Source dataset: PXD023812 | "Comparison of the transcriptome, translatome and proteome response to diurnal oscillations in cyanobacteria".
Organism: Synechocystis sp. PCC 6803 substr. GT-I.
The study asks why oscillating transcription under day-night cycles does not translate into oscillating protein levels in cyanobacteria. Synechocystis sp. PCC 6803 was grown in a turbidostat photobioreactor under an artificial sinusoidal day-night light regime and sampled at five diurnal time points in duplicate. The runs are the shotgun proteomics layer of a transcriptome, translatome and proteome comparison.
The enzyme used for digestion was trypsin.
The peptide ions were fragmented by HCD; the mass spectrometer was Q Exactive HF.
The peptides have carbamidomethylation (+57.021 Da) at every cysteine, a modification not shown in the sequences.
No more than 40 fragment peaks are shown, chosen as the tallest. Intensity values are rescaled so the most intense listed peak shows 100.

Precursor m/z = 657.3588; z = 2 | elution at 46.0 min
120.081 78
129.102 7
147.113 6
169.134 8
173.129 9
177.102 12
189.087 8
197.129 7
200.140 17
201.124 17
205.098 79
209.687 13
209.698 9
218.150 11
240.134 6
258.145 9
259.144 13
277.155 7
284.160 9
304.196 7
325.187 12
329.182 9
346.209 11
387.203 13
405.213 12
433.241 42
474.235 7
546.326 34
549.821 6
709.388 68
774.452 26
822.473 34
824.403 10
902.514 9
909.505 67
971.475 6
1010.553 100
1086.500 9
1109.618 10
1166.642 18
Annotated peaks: {"imm. F": 120.081, "y1-H2O": 129.102, "y1": 147.113, "a2": 177.102, "int TS": 189.087, "y2-H2O": 200.140, "y2-NH3": 201.124, "b2": 205.098, "y2": 218.150, "int GVT-H2O": 240.134, "int GVT": 258.145, "int LY": 277.155, "y3-NH3": 329.182, "y3": 346.209, "b4-H2O": 387.203, "b4": 405.213, "y4": 433.241, "b5-H2O": 474.235, "y5": 546.326, "y6": 709.388, "y7": 822.473, "y8": 909.505, "y9": 1010.553, "y10": 1109.618, "y11": 1166.642}
Matches:
1. FGVTSLYLSQAK 0.99
Molecular formula: C61H96N14O18 | Precursor error: +0.3 ppm | Matched intensity: 82% | Cleavages seen: 11 of 11 | Protein match: Ferredoxin-dependent glutamate synthase 1 (gltB, P55037) | Species: Synechocystis sp. | Order not fixed by the main ion series: none